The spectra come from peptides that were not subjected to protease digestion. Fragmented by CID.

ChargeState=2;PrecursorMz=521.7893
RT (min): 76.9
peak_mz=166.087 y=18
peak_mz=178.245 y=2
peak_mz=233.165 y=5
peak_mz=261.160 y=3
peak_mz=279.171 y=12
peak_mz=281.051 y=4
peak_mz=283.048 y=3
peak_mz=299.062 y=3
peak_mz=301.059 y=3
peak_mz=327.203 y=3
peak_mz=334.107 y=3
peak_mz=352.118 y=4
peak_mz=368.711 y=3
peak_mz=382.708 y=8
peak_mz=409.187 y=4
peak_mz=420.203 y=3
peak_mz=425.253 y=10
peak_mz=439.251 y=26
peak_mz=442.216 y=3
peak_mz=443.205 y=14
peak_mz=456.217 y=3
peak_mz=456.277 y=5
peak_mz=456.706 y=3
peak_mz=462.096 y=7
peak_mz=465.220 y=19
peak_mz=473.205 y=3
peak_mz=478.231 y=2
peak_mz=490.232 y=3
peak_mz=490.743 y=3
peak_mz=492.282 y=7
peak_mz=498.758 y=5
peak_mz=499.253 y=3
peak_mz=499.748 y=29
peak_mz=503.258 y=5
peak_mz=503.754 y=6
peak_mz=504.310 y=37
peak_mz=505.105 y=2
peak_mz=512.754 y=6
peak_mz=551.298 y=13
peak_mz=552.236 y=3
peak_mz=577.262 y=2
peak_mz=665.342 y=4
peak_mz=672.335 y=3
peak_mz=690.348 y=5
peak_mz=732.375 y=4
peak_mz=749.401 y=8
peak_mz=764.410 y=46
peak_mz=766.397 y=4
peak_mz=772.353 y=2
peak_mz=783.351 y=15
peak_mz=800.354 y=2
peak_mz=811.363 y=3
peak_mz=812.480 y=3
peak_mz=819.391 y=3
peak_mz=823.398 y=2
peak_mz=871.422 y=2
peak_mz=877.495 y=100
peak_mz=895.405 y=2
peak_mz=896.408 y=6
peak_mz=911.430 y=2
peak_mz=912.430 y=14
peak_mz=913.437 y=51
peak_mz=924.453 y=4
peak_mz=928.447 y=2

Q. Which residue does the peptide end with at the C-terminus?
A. Residue: phenylalanine (F).

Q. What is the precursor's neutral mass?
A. Result 1041.564 Da; calc: (m/z − 1.00728) × 2.

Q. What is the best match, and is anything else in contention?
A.
1. KAFGFNVLF (confidence 0.99)

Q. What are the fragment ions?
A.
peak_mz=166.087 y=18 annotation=y1
peak_mz=178.245 y=2 annotation=?
peak_mz=233.165 y=5 annotation=?
peak_mz=261.160 y=3 annotation=y2-H2O
peak_mz=279.171 y=12 annotation=y2
peak_mz=281.051 y=4 annotation=?
peak_mz=283.048 y=3 annotation=?
peak_mz=299.062 y=3 annotation=?
peak_mz=301.059 y=3 annotation=?
peak_mz=327.203 y=3 annotation=internal-NVL
peak_mz=334.107 y=3 annotation=?
peak_mz=352.118 y=4 annotation=?
peak_mz=368.711 y=3 annotation=?
peak_mz=382.708 y=8 annotation=b7++
peak_mz=409.187 y=4 annotation=?
peak_mz=420.203 y=3 annotation=?
peak_mz=425.253 y=10 annotation=?
peak_mz=439.251 y=26 annotation=b8++
peak_mz=442.216 y=3 annotation=?
peak_mz=443.205 y=14 annotation=?
peak_mz=456.217 y=3 annotation=?
peak_mz=456.277 y=5 annotation=?
peak_mz=456.706 y=3 annotation=?
peak_mz=462.096 y=7 annotation=?
peak_mz=465.220 y=19 annotation=?
peak_mz=473.205 y=3 annotation=?
peak_mz=478.231 y=2 annotation=?
peak_mz=490.232 y=3 annotation=?
peak_mz=490.743 y=3 annotation=?
peak_mz=492.282 y=7 annotation=y4
peak_mz=498.758 y=5 annotation=?
peak_mz=499.253 y=3 annotation=?
peak_mz=499.748 y=29 annotation=?
peak_mz=503.258 y=5 annotation=?
peak_mz=503.754 y=6 annotation=?
peak_mz=504.310 y=37 annotation=?
peak_mz=505.105 y=2 annotation=?
peak_mz=512.754 y=6 annotation=?
peak_mz=551.298 y=13 annotation=b5
peak_mz=552.236 y=3 annotation=?
peak_mz=577.262 y=2 annotation=?
peak_mz=665.342 y=4 annotation=b6
peak_mz=672.335 y=3 annotation=?
peak_mz=690.348 y=5 annotation=?
peak_mz=732.375 y=4 annotation=?
peak_mz=749.401 y=8 annotation=?
peak_mz=764.410 y=46 annotation=b7
peak_mz=766.397 y=4 annotation=?
peak_mz=772.353 y=2 annotation=?
peak_mz=783.351 y=15 annotation=?
peak_mz=800.354 y=2 annotation=?
peak_mz=811.363 y=3 annotation=?
peak_mz=812.480 y=3 annotation=?
peak_mz=819.391 y=3 annotation=?
peak_mz=823.398 y=2 annotation=?
peak_mz=871.422 y=2 annotation=?
peak_mz=877.495 y=100 annotation=b8
peak_mz=895.405 y=2 annotation=?
peak_mz=896.408 y=6 annotation=?
peak_mz=911.430 y=2 annotation=?
peak_mz=912.430 y=14 annotation=?
peak_mz=913.437 y=51 annotation=?
peak_mz=924.453 y=4 annotation=?
peak_mz=928.447 y=2 annotation=?

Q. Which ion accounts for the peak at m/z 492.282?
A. m/z 492.282 is identified as y4, representing the last 4 residues (NVLF), charge 1+.

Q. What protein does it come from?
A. C-terminal-binding protein 1 (CTBP1, Q13363), residues 194 to 202.